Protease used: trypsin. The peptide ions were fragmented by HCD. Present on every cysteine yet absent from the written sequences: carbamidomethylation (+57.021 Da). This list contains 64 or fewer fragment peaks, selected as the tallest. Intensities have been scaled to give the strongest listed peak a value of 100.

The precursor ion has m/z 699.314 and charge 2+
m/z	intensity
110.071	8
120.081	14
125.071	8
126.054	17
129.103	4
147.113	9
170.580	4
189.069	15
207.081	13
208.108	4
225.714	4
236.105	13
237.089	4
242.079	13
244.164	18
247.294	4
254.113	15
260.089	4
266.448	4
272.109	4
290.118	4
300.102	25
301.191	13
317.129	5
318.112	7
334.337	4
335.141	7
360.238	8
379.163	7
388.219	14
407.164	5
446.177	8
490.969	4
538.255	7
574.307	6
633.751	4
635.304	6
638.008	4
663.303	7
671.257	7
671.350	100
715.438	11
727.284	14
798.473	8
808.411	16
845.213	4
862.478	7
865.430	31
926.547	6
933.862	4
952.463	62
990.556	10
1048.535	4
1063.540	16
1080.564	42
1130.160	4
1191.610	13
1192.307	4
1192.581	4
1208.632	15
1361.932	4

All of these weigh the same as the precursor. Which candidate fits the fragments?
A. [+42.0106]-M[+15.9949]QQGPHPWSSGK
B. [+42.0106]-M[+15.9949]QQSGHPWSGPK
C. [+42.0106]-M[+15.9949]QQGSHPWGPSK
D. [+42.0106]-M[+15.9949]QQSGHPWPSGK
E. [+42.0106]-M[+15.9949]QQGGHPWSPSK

Option B. b and y ions that find a matching peak: 4 for A, 12 for B, 9 for C, 10 for D and 4 for E.

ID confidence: 0.99
Interpreted peaks:
147.113: y1
244.164: y2
301.191: y3
388.219: y4
574.307: y5
671.350: y6
808.411: y7
865.430: y8
952.463: y9
318.112: b2
446.177: b3
727.284: b6
129.103: y1-H2O
254.113: b2-CH4SO
300.102: b2-H2O
290.118: a2
110.071: H immonium